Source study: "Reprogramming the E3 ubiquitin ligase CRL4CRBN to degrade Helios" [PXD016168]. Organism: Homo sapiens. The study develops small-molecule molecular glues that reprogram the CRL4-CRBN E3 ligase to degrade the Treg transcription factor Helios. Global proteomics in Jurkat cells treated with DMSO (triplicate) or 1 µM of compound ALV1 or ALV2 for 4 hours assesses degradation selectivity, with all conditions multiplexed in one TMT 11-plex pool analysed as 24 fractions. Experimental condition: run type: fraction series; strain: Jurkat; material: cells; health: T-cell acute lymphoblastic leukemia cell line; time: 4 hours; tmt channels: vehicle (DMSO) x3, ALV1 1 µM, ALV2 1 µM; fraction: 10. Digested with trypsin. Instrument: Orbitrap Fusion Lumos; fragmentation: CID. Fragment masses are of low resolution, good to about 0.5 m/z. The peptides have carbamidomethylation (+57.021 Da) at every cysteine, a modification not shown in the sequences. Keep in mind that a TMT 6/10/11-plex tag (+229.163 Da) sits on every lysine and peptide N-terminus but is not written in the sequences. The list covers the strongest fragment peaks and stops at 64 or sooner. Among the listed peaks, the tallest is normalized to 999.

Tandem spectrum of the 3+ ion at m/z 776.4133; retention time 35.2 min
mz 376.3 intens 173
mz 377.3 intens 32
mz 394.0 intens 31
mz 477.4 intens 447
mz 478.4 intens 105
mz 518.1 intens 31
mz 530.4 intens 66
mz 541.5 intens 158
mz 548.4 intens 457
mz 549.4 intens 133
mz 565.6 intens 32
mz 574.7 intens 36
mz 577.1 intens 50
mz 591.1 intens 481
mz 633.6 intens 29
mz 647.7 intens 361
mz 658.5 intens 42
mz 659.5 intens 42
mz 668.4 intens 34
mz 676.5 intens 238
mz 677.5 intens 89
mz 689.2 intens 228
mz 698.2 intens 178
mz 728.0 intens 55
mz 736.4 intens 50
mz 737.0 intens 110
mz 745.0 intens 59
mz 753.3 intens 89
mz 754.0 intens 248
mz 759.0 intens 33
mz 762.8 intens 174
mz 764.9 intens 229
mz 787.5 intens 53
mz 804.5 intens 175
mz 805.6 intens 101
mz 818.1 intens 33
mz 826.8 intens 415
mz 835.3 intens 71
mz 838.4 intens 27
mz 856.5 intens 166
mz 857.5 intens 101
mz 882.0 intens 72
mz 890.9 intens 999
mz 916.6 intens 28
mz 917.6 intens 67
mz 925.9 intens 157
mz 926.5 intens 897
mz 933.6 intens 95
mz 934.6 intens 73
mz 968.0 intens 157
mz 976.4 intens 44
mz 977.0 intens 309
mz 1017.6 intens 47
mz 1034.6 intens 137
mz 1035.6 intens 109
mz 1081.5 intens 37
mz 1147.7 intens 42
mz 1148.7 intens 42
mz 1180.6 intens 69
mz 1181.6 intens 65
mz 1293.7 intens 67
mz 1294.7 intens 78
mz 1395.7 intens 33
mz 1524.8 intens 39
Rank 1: HGEDSTPQVLTEQQATK, probability 0.99
Molecular formula: C93[13C]8H165N25[15N]2O35
Theoretical neutral mass: 2326.2170 Da
Precursor mass error: +0.4 ppm
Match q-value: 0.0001
Source protein: Gamma-tubulin complex component 5 (TUBGCP5, Q96RT8)
Taxon: Homo sapiens
Labelled peaks: 890.9 [b14(2+)]; 591.1 [b9(2+)]; 548.4 [y3]; 477.4 [y2]; 826.8 [b13(2+)]; 647.7 [b10(2+)]; 676.5 [y4]; 689.2 [b11-H2O(2+) or b11-NH3(2+)]; 698.2 [b11(2+)]; 804.5 [y5]; 762.8 [b12(2+)]; 376.3 [y1]; 856.5 [b6]; 541.5 [b8(2+)]; 925.9 [b15(2+)]; 1034.6 [y7]; 549.4 [y3+i]; 1035.6 [y7+i]; 478.4 [y2+i]; 857.5 [b6+i]; 805.6 [y5+i]; 933.6 [y6]; 677.5 [y4+i]; 1180.6 [b9]; 1293.7 [b10]; 530.4 [y3-H2O]; 736.4 [y11(2+)]; 1017.6 [y7-NH3]; 658.5 [y4-H2O]; 1147.7 [y8]; 1081.5 [b8]; 668.4 [b4]; 377.3 [y1+i]; 518.1 [y7(2+)]; 916.6 [y6-NH3]; 838.4 [b6-H2O]